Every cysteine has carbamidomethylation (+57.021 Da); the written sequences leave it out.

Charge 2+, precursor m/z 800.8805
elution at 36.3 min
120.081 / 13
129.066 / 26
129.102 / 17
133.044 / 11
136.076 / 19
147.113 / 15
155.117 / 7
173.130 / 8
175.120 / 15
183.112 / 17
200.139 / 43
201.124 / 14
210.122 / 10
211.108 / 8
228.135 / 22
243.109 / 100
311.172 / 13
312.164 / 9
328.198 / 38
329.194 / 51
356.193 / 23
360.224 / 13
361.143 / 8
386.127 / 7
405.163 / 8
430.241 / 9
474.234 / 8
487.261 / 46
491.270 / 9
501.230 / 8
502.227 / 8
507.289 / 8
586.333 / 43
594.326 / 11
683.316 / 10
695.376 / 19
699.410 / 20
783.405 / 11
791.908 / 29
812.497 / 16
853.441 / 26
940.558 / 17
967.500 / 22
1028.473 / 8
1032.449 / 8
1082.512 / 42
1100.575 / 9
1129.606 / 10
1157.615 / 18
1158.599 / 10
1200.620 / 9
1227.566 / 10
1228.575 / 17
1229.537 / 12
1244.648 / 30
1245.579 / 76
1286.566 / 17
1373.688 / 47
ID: AGNIYDNGTTSFNVK
Confidence in the match: confident
Could also be: none
Modified residues: none | Elemental formula: C69H105N19O25 | Cleavages seen: 10 of 14 | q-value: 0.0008 | Measured neutral mass: 1599.746 Da | Termini: one end was not made by the enzyme | Stretches of unproven order: A1-G2, D6-N7, G8-T9, N13-V14
What each peak is: 243.11 is b3+, 1245.58 is y11+, 1082.51 is y10+, 328.20 is a4+, 853.44 is y8+, 129.07 is b2+, 356.19 is b4+, 136.08 is Y immonium, 695.38 is y6+, 129.10 is y1-H2O+, 147.11 is y1+, 360.22 is y3+, 120.08 is F immonium, 594.33 is y5+, 1227.57 is y11-H2O+, 507.29 is y4+, 502.23 is b5-NH3+

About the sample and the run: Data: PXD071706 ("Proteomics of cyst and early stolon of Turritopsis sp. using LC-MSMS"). Proteomic comparison of mechanical injury-induced cysts and early stolons of the immortal jellyfish Turritopsis sp., focusing on extracellular signal sensing and translation initiation. Three biological replicates of each stage were analysed label-free. Cysts and early stolons lysed, reduced/alkylated, proteolytically digested and cleaned up; label-free LC-MS/MS on an Orbitrap instrument; data processed in Proteome Discoverer. Sample conditions: organism: Turritopsis sp; material: cyst; treatment: mechanical injury. The digestion used trypsin. Spectra were recorded on LTQ Orbitrap using HCD fragmentation.